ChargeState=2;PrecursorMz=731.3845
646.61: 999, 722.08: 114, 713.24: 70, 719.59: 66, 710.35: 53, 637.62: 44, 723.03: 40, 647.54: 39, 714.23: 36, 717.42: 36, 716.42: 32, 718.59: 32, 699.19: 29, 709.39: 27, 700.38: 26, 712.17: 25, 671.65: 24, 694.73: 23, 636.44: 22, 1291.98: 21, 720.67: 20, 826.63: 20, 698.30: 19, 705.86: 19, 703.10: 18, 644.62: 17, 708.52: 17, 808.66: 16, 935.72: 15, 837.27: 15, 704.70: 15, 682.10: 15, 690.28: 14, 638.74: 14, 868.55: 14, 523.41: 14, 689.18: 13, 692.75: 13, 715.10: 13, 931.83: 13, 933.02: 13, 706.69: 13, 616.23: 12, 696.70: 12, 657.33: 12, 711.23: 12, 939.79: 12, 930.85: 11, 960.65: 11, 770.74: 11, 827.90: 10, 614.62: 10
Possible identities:
1. AVPSGDSLVIM[Oxidation]GTAK - 0.90
Formula: C62H108N16O22S | Calculated monoisotopic mass: 1460.7545 Da | Bonds covered: 2 of 14 | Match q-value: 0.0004 | Neutral mass: 1460.754 Da | Residues the ladder does not order: A1-V2, P3-V9, I10-K15
Ion assignments:
636.44,y6
637.62,y13-H2O++
646.61,y13++
709.39,b8-H2O
717.42,y7-H2O
722.08,parent-H2O++
1291.98,y13

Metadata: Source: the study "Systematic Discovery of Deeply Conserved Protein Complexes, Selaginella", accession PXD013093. The sample analysed here came from Selaginella moellendorffii. Sample details: run type: fraction series; material: green tissue; extract: native protein extract, size exclusion chromatography; fraction: SEC fraction 12. The proteins were cleaved with trypsin. Data were collected on Orbitrap Fusion Lumos. Expect fragment mass errors of up to 0.5 m/z.